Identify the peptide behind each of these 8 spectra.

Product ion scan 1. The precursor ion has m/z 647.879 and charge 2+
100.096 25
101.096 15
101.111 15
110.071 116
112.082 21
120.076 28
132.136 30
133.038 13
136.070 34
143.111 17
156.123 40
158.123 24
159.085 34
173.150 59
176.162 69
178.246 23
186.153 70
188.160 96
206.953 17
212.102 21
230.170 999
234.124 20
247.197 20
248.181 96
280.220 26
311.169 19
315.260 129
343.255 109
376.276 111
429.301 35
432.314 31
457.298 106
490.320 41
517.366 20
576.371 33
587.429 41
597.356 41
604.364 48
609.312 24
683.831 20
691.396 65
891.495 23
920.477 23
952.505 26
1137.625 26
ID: (tmt)-INFSNNK(tmt), firm, 99%
Calculated mass: 1293.7447 Da
Labelled peaks: 376.276 y1, 490.320 y2, 952.505 y6, 343.255 b1, 457.298 b2, 604.364 b3, 691.396 b4, 315.260 a1, 429.301 a2, 576.371 a3, 230.170 whole tag

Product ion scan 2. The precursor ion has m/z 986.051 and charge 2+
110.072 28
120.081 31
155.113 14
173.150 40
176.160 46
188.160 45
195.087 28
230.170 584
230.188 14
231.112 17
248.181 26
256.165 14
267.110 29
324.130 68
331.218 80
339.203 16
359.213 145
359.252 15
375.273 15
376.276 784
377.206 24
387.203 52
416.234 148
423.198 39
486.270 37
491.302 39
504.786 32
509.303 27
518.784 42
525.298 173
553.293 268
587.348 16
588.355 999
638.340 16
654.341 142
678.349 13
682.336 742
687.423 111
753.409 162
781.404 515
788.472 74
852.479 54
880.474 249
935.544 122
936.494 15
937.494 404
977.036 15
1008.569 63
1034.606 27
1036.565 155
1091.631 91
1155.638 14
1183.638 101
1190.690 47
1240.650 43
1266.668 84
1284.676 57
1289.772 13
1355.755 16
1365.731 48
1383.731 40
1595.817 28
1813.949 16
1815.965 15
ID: (tmt)-EGHEVVGVFTVPDK(tmt), firm, 99%
Calculated mass: 1970.0879 Da
Labelled peaks: 376.276 y1, 491.302 y2, 588.355 y3, 687.423 y4, 788.472 y5, 935.544 y6, 1034.606 y7, 1091.631 y8, 1190.690 y9, 1289.772 y10, 359.213 b1, 416.234 b2, 553.293 b3, 682.336 b4, 781.404 b5, 880.474 b6, 937.494 b7, 1036.565 b8, 518.784 b8²⁺, 1183.638 b9, 1284.676 b10, 1595.817 b13, 359.252 y1-NH3, 1266.668 b10-H2O, 1365.731 b11-H2O, 331.218 a1, 525.298 a3, 654.341 a4, 753.409 a5, 852.479 a6, 1008.569 a8, 1155.638 a9, 977.036 precursor-H2O²⁺, 195.087 int GH, 256.165 int VVG, 267.110 int HE, 324.130 int GHE, 423.198 int GHEV, 110.072 H immonium, 120.081 F immonium, 230.170 whole tag

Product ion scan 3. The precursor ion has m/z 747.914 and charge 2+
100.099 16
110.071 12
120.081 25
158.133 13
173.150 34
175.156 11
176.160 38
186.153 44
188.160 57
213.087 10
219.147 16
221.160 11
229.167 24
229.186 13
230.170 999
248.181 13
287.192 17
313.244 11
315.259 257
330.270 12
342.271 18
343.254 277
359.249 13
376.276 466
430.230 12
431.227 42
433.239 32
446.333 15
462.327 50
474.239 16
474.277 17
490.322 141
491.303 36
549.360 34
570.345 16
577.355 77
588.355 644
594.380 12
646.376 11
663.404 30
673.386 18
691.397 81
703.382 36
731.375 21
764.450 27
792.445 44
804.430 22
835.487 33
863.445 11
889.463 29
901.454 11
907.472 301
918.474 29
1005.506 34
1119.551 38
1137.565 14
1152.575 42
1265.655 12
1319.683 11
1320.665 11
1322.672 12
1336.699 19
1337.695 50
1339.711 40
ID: (tmt)-IFSNTDPDK(tmt), firm, 99%
Calculated mass: 1493.8132 Da
Labelled peaks: 376.276 y1, 491.303 y2, 588.355 y3, 703.382 y4, 804.430 y5, 918.474 y6, 1005.506 y7, 1152.575 y8, 343.254 b1, 490.322 b2, 577.355 b3, 691.397 b4, 792.445 b5, 907.472 b6, 1119.551 b8, 359.249 y1-NH3, 474.277 y2-NH3, 570.345 y3-H2O, 901.454 y6-NH3, 673.386 b4-H2O, 889.463 b6-H2O, 315.259 a1, 462.327 a2, 549.360 a3, 663.404 a4, 764.450 a5, 213.087 int DP, 120.081 F immonium, 230.170 whole tag

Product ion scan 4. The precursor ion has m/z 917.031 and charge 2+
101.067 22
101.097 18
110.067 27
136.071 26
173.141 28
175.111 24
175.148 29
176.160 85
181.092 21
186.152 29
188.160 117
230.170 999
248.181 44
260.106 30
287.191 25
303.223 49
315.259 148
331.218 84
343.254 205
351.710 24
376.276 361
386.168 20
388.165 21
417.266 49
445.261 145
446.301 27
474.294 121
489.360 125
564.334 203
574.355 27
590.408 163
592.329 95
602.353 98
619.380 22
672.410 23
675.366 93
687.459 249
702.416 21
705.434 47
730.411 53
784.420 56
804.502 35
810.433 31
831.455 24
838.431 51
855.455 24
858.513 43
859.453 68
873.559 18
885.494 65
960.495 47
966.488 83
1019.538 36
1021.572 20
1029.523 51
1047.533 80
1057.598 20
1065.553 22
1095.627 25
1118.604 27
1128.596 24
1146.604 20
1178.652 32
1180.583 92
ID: (tmt)-IMQQETSVPTLK(tmt), firm, 99%
Calculated mass: 1832.0483 Da
Labelled peaks: 376.276 y1, 489.360 y2, 590.408 y3, 687.459 y4, 873.559 y6, 343.254 b1, 474.294 b2, 602.353 b3, 730.411 b4, 859.453 b5, 960.495 b6, 1047.533 b7, 1146.604 b8, 1029.523 b7-H2O, 1128.596 b8-H2O, 315.259 a1, 446.301 a2, 574.355 a3, 702.416 a4, 831.455 a5, 1019.538 a7, 1118.604 a8, 386.168 int QQE, 388.165 int MQQ, 230.170 whole tag

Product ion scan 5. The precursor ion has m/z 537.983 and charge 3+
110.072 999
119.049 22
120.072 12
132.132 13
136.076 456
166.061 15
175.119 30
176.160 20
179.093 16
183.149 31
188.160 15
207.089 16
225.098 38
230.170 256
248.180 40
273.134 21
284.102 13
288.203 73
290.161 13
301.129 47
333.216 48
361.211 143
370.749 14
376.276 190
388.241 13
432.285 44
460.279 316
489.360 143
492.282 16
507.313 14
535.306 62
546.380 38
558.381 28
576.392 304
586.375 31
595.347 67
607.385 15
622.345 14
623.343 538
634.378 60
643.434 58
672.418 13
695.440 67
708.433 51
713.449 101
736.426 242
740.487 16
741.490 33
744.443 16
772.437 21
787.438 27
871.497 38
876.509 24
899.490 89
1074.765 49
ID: (tmt)-MVYIYHSLK(tmt), firm, 99%
Calculated mass: 1610.9260 Da
Labelled peaks: 376.276 y1, 489.360 y2, 576.392 y3, 713.449 y4, 876.509 y5, 361.211 b1, 460.279 b2, 623.343 b3, 736.426 b4, 899.490 b5, 558.381 y3-H2O, 695.440 y4-H2O, 333.216 a1, 432.285 a2, 595.347 a3, 708.433 a4, 871.497 a5, 207.089 int HS-H2O, 225.098 int HS, 273.134 int YH-CO, 301.129 int YH, 110.072 H immonium, 136.076 Y immonium, 230.170 whole tag

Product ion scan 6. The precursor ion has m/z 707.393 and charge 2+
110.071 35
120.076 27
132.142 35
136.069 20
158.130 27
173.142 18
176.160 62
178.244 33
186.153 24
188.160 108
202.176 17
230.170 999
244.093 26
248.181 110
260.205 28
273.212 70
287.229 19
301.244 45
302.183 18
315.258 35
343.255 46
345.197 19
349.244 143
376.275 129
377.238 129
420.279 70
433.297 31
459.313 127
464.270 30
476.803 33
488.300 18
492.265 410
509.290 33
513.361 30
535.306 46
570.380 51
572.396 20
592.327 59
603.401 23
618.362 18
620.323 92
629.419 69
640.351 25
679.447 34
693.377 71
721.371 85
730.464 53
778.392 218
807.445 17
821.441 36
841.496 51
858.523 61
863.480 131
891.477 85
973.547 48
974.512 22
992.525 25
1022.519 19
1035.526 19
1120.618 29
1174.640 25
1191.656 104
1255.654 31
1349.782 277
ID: (tmt)-FDQTGLM(ox)K(tmt), firm, 99%
Calculated mass: 1412.7739 Da
Labelled peaks: 376.275 y1, 377.238 b1, 492.265 b2, 620.323 b3, 721.371 b4, 778.392 b5, 891.477 b6, 459.313 y2-CH4SO, 572.396 y3-CH4SO, 629.419 y4-CH4SO, 730.464 y5-CH4SO, 858.523 y6-CH4SO, 973.547 y7-CH4SO, 974.512 b7-CH4SO, 349.244 a1, 464.270 a2, 592.327 a3, 693.377 a4, 863.480 a6, 230.170 whole tag

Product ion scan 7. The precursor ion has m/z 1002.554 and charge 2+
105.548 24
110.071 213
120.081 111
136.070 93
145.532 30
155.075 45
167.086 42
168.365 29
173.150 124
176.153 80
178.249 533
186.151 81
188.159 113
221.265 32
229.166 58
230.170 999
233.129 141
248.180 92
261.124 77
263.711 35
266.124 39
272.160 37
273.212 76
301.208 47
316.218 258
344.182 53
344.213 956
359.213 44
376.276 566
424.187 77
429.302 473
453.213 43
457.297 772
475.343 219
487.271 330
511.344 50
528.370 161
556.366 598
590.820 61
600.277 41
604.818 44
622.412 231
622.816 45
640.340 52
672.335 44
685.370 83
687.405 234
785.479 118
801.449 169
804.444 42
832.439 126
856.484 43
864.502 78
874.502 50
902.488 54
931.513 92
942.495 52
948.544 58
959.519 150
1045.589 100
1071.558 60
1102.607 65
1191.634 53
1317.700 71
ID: (tmt)-NLVMNTGPYYFVK(tmt), firm, 99%
Calculated mass: 2003.0956 Da
Labelled peaks: 376.276 y1, 475.343 y2, 622.412 y3, 785.479 y4, 948.544 y5, 1045.589 y6, 1102.607 y7, 1317.700 y9, 344.213 b1, 457.297 b2, 556.366 b3, 687.405 b4, 801.449 b5, 902.488 b6, 959.519 b7, 931.513 y5-NH3, 942.495 b7-NH3, 316.218 a1, 429.302 a2, 528.370 a3, 874.502 a6, 233.129 int PY-CO, 261.124 int PY, 424.187 int PYY, 120.081 F immonium, 230.170 whole tag

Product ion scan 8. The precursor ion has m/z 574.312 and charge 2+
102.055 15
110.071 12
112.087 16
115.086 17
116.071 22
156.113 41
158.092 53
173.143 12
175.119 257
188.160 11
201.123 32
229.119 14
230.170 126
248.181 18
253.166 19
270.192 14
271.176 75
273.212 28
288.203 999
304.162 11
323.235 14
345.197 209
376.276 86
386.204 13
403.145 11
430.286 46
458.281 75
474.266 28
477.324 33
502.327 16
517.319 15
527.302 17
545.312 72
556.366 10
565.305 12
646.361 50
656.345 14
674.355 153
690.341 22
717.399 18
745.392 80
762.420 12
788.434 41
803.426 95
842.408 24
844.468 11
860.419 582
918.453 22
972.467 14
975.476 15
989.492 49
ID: (tmt)-DLSEADLR, firm, 99%
Calculated mass: 1146.6084 Da
Labelled peaks: 175.119 y1, 288.203 y2, 474.266 y4, 690.341 y6, 803.426 y7, 345.197 b1, 458.281 b2, 545.312 b3, 674.355 b4, 745.392 b5, 860.419 b6, 158.092 y1-NH3, 270.192 y2-H2O, 271.176 y2-NH3, 386.204 y3-NH3, 527.302 b3-H2O, 656.345 b4-H2O, 842.408 b6-H2O, 430.286 a2, 517.319 a3, 646.361 a4, 717.399 a5, 565.305 precursor-H2O²⁺, 201.123 int LS, 229.119 int DL, 403.145 int SEAD, 102.055 E immonium, 112.087 R-NH3 immonium, 230.170 whole tag

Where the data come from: Source organism: Homo sapiens. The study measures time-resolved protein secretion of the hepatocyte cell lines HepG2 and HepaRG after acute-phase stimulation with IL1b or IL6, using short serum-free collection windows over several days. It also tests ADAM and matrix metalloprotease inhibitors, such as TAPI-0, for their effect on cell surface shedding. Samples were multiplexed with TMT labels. Enzymatic digestion was performed using trypsin. The measurements were made on Q Exactive.